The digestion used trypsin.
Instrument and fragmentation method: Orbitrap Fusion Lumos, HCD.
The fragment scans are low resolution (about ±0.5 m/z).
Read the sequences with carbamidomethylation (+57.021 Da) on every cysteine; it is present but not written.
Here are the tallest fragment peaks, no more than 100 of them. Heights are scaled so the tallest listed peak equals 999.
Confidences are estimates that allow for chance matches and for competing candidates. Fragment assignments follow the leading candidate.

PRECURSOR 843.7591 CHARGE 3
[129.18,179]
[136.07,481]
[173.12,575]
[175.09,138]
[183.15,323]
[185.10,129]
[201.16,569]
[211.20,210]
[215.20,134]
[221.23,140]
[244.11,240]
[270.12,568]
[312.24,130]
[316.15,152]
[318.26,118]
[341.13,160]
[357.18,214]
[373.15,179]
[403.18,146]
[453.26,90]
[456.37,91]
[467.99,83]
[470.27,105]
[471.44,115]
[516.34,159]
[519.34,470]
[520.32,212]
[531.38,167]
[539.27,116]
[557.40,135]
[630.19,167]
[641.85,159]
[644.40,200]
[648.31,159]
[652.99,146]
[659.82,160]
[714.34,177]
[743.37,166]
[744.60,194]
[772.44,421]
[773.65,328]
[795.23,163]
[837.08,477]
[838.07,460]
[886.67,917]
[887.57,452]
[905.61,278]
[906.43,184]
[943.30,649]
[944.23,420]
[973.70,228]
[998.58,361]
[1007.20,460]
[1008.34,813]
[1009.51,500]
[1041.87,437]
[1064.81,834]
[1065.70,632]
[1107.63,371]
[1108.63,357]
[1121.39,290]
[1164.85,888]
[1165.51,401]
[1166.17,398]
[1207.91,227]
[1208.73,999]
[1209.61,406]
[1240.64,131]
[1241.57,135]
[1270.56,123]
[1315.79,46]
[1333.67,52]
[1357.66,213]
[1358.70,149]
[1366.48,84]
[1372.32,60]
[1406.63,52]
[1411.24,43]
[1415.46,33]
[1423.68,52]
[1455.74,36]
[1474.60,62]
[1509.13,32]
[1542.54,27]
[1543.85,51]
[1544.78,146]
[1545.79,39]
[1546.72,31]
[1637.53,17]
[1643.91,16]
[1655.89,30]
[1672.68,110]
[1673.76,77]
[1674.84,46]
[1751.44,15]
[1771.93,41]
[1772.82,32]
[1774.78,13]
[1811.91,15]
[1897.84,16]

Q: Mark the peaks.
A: 175.09 [y1 +R], 316.15 [y6²⁺], 1474.60 [y14], 516.34 [y15³⁺ +A], 886.67 [y17²⁺ +RA], 943.30 [y18²⁺ +L], 1008.34 [y19²⁺ +E], 644.40 [b5], 1241.57 [b10], 714.34 [b12²⁺ +GE], 1655.89 [b14 +LD], 456.37 [y4-NH3], 1064.81 [y20²⁺ or b20²⁺]

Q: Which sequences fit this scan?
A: QLCLELRAAWGELDAGDTGARAR
How sure: high, 98%
Other candidates: none found

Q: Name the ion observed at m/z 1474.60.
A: m/z 1474.60 represents y14, namely the last 14 residues (WGELDAGDTGARAR), charge 1+.

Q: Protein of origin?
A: Growth/differentiation factor 6 (Gdf6, P43028), residues 231 to 253.